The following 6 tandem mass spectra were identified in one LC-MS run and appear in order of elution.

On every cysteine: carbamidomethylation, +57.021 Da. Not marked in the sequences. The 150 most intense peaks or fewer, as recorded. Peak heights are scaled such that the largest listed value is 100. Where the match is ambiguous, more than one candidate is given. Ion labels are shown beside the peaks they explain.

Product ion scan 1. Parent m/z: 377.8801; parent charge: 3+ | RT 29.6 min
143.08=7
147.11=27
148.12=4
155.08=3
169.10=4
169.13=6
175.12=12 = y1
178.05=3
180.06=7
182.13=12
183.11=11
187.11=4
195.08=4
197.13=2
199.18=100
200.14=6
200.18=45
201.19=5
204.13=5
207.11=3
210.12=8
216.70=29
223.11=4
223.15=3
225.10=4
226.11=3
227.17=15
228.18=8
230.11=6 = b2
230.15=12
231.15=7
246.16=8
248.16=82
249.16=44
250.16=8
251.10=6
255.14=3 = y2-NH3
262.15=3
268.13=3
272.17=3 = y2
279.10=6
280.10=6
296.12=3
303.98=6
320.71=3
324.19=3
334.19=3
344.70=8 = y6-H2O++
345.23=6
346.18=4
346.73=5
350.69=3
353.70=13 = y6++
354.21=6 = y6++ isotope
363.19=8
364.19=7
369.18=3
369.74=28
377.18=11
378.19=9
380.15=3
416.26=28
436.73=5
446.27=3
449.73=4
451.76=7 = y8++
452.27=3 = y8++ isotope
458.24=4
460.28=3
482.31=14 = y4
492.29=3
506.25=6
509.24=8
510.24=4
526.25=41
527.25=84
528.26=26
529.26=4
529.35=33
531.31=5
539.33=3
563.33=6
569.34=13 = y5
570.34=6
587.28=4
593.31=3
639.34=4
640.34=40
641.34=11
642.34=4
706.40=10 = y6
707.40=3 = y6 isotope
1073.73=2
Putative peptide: TQPVHSPLPR
Assignment confidence: strong
Share of listed intensity explained: 10%
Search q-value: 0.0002
From protein: Neural cell adhesion molecule homolog (Q7M2T3)

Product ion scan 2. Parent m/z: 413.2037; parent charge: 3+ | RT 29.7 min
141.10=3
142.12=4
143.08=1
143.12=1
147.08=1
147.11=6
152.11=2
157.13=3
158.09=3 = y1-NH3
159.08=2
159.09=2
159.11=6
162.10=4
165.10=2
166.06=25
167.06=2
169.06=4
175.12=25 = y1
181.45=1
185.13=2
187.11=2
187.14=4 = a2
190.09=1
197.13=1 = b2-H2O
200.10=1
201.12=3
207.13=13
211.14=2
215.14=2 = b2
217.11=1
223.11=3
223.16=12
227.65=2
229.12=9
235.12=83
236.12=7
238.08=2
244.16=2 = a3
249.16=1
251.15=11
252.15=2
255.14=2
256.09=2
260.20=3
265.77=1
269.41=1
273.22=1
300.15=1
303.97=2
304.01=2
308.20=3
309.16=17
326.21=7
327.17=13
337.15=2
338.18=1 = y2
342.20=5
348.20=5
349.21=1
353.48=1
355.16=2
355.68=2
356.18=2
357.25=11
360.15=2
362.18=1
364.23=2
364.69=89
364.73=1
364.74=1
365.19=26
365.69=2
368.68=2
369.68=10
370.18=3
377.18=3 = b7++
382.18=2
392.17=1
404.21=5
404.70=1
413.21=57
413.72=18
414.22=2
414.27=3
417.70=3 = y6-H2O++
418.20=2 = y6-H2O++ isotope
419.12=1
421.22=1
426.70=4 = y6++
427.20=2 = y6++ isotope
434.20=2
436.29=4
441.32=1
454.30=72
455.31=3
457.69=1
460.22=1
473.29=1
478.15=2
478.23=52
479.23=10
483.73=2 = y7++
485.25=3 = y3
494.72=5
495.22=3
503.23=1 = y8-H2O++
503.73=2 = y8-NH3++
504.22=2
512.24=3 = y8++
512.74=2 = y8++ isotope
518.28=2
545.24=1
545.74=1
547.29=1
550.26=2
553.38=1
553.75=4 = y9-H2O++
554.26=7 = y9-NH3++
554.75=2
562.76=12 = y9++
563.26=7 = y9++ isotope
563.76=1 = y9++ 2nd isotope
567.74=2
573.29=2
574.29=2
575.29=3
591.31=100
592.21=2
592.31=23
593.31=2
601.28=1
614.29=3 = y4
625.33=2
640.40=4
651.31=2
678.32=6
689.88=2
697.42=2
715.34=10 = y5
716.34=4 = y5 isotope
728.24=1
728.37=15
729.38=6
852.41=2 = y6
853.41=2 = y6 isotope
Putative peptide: LTGNHTEFYR
Assignment confidence: strong
Share of listed intensity explained: 12%
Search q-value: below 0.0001
From protein: Mitochondrial inner membrane protein OXA1L (OXA1L, Q3SYV3)
Probably mixed in: EGSVPPLK, 2+, precursor 413.74. Ions: y1 147.11, y2 260.20, y3 357.25, y4 454.30, y6 640.40, y7 697.42

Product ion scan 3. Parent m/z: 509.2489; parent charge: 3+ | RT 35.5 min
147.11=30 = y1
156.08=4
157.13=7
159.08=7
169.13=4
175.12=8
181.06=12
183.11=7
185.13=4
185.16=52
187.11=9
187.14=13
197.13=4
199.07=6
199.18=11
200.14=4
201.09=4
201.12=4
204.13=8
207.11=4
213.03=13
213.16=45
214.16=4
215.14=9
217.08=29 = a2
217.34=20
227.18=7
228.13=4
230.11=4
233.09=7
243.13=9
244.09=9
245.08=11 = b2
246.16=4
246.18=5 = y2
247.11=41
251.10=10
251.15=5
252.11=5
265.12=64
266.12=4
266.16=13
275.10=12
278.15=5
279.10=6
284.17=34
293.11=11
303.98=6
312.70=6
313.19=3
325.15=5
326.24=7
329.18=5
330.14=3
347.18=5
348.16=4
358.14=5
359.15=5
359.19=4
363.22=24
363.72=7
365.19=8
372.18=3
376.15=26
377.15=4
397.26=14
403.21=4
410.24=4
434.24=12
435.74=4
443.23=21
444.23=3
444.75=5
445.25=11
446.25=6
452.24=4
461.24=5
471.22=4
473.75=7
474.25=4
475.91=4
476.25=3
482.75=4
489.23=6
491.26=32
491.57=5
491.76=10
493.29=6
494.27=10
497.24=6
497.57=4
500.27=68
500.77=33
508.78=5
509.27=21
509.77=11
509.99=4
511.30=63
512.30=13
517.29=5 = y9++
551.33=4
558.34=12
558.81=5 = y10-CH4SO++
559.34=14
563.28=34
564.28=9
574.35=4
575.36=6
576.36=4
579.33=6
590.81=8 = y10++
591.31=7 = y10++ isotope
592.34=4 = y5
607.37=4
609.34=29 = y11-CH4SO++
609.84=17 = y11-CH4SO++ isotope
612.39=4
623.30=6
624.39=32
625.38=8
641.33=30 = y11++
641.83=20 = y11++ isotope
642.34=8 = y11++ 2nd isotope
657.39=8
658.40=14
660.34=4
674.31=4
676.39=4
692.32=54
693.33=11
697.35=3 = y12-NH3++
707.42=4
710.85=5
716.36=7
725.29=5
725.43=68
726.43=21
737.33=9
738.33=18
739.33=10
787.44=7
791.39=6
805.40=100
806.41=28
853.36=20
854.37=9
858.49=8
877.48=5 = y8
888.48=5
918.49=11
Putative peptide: DETM(+15.99)RPSTAFQVK
Assignment confidence: strong
Share of listed intensity explained: 12%
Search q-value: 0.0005
From protein: Contactin-1 (CNTN1, Q28106)

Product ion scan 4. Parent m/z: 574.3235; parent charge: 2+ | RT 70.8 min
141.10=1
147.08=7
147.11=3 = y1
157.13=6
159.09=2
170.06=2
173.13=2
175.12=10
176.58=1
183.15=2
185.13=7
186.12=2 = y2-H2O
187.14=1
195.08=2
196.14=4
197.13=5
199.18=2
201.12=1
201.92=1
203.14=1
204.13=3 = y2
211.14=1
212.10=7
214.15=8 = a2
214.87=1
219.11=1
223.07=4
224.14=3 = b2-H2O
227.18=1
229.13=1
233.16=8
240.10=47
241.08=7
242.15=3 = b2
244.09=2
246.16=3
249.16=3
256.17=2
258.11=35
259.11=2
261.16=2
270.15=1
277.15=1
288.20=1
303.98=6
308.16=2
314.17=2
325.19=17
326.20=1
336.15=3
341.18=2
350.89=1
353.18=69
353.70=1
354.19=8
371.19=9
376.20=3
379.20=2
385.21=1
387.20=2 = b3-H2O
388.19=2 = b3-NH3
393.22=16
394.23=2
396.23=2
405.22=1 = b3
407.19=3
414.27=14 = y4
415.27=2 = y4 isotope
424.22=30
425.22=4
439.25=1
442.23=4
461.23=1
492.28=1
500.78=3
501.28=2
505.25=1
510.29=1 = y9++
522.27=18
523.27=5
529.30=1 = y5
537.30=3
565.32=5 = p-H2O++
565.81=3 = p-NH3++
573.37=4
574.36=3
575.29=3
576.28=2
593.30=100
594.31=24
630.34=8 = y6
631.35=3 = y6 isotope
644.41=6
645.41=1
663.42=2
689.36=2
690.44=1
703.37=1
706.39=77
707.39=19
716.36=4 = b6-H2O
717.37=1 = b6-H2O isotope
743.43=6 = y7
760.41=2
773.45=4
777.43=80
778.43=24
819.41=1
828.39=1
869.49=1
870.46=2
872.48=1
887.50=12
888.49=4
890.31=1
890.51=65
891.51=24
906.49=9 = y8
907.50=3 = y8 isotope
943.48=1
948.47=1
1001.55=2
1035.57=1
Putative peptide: QIYLTDPLGK
Assignment confidence: strong
Share of listed intensity explained: 9%
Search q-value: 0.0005
From protein: Cystathionine beta-synthase (CBS, A0A3Q1LSY7)
Probably mixed in: EQLAIAEFAR, 2+, precursor 574.31. Ions: y1 175.12, y2 246.16, b2 258.11, b3 371.19, y3 393.22, b4 442.23, y4 522.27, y5 593.30, y6 706.39, y7 777.43, y8 890.51

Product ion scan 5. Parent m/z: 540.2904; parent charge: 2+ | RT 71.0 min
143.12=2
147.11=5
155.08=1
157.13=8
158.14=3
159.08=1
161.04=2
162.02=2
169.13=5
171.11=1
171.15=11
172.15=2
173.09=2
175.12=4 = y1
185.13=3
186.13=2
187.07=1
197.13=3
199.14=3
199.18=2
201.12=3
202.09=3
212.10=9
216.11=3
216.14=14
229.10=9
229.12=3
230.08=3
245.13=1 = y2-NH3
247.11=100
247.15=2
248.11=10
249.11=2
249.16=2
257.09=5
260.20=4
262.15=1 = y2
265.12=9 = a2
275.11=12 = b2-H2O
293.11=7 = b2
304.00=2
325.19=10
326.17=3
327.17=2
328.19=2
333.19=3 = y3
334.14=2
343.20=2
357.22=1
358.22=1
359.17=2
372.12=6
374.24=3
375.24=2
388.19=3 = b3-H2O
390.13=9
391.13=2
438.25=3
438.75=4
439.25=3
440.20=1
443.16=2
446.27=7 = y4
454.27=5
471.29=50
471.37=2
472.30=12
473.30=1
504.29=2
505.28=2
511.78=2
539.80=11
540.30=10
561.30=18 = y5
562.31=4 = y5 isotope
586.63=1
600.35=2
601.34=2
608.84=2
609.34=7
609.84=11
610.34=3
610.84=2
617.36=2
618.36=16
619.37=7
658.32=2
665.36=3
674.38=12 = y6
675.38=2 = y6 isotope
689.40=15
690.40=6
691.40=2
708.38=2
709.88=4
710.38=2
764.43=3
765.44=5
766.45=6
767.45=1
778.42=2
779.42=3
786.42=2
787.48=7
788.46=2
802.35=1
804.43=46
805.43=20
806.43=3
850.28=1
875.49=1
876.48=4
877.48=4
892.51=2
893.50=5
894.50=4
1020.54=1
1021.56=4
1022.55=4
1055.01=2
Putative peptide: EYLIDLASR
Assignment confidence: strong
Share of listed intensity explained: 12%
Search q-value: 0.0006
From protein: Wolframin (WFS1, G3N348)

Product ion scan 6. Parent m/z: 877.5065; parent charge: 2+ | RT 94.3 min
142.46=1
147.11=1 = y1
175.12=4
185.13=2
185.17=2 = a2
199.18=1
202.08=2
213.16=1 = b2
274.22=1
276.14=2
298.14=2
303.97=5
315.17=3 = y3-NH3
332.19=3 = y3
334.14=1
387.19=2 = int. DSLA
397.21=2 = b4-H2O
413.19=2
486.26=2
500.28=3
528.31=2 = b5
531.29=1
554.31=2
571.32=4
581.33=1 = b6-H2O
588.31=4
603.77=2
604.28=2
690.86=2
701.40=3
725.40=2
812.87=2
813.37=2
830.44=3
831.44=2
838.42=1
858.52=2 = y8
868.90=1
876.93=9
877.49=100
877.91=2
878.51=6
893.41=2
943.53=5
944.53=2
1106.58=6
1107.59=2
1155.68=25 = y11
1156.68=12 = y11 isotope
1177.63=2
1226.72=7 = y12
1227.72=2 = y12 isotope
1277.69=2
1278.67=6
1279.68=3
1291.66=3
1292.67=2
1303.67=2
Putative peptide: LVDSLAPSITNVLVQGK
Assignment confidence: strong
Share of listed intensity explained: 23%
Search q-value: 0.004
From protein: Phosphorylase b kinase regulatory subunit (PHKB, A0ABI0NLX4)
Probably mixed in: DAFQNAYLELGGLGER, 2+, precursor 876.93. Ions: y1 175.12, b3 334.14, y6 588.31, y7 701.40, y8 830.44, y9 943.53, y11 1177.63

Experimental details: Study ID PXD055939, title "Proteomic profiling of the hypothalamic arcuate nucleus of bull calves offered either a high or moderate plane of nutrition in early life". Sample from Bos taurus. Tissue homogenised with beads, protein extracted and digested with the PreOmics iST kit; peptides in 3% acetonitrile/0.1% formic acid analysed by label-free nanoLC-MS/MS on an M-Class UPLC coupled to a Q Exactive HF-X; MaxQuant/Andromeda search. Conditions of this sample: material: hypothalamic arcuate nucleus. The protease here was trypsin. For these spectra the fragmentation method was HCD.